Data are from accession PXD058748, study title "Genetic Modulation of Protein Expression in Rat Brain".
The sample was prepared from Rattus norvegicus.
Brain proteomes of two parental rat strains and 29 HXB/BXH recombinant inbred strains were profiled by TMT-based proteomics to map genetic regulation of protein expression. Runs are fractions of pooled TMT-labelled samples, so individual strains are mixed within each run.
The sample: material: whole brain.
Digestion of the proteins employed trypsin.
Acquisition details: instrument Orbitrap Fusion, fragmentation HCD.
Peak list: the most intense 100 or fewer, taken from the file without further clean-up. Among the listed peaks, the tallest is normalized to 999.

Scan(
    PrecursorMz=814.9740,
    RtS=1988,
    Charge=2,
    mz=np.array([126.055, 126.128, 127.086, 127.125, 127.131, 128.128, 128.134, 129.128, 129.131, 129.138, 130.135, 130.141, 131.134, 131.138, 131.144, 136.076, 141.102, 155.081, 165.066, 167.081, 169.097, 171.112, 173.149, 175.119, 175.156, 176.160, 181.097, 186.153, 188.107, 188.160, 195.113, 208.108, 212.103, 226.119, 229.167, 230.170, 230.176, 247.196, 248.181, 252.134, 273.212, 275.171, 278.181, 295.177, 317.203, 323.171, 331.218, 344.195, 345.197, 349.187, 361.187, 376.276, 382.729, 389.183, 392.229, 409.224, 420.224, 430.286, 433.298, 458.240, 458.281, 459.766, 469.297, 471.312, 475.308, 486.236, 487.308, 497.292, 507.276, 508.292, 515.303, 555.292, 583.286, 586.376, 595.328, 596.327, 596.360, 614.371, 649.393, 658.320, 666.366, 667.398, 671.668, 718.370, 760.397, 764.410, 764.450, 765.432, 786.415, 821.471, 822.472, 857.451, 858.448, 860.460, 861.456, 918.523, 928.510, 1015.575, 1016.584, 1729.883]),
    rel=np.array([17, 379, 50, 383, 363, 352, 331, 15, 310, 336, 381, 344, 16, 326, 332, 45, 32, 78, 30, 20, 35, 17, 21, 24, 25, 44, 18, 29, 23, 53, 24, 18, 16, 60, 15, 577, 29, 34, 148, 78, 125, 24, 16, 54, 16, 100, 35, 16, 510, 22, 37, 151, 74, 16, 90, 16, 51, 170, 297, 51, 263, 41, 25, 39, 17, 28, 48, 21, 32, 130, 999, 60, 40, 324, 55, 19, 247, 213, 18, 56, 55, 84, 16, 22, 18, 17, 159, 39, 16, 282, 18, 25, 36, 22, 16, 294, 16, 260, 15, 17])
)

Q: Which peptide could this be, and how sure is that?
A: [TMT6plex]-DLGVPPGPAYGK[TMT6plex], confident

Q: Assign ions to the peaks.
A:
* 515.303 = b3
* 230.170 = cleaved tag
* 345.197 = b1
* 127.125 = reporter
* 130.135 = reporter
* 126.128 = reporter
* 127.131 = reporter
* 128.128 = reporter
* 130.141 = reporter
* 129.138 = reporter
* 131.144 = reporter
* 128.134 = reporter
* 131.138 = reporter
* 586.376 = a4
* 129.131 = reporter
* 433.298 = y2
* 918.523 = y7
* 821.471 = y6
* 458.281 = b2
* 1015.575 = y8
* 596.360 = y3
* 614.371 = b4
* 430.286 = a2
* 764.450 = y5
* 376.276 = y1
* 508.292 = y8++
* 323.171 = internal-PGPA
* 667.398 = y4
* 252.134 = internal-PPG
* 155.081 = internal-PG
* 226.119 = internal-GPA
* 420.224 = internal-PPGPA
* 127.086 = internal-PG-CO
* 487.308 = a3
* 136.076 = imm. Y
* 459.766 = y7++
* 583.286 = internal-PPGPAY
* 169.097 = internal-PA
* 141.102 = internal-PA-CO
* 486.236 = internal-PGPAY
* 195.113 = internal-PP
* 349.187 = internal-PPGP
* 497.292 = b3-H2O
* 822.472 = y6 iso1
* 171.112 = internal-LG
* 131.134 = reporter
* 389.183 = internal-GPAY
* 317.203 = a1
* 129.128 = reporter
* 1016.584 = y8 iso1